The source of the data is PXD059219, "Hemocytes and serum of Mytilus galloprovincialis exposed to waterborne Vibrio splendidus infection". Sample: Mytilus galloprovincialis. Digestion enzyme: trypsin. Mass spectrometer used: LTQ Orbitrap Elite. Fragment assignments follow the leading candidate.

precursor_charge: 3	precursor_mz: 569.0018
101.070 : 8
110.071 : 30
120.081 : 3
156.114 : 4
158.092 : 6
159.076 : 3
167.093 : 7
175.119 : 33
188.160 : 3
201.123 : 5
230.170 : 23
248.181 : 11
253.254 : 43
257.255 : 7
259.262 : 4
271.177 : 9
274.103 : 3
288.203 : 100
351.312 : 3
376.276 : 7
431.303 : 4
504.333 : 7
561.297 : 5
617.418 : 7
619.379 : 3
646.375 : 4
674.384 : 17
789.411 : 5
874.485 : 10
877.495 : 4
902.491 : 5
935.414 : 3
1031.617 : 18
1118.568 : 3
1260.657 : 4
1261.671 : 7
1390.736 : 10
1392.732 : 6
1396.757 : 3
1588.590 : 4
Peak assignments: 158.092 y1-NH3, 159.076 internal TG, 175.119 y1, 230.170 tag ion, 271.177 y2-NH3, 274.103 internal TGD, 288.203 y2, 561.297 y5, 674.384 y6, 789.411 y7, 902.491 y8, 1031.617 b5, 1118.568 y10
Call: [TMT6plex]-K[TMT6plex]SELDITGDIR (confidence 0.99)
PTMs: a TMT 6/10/11-plex tag on the N-terminus and a TMT 6/10/11-plex tag on K1 | Molecular formula: C68[13C]8H131N17[15N]2O24 | Precursor error: +0.7 ppm | Matched intensity: 52% | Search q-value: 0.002 | Order taken from the database: S2-E3, T7-D9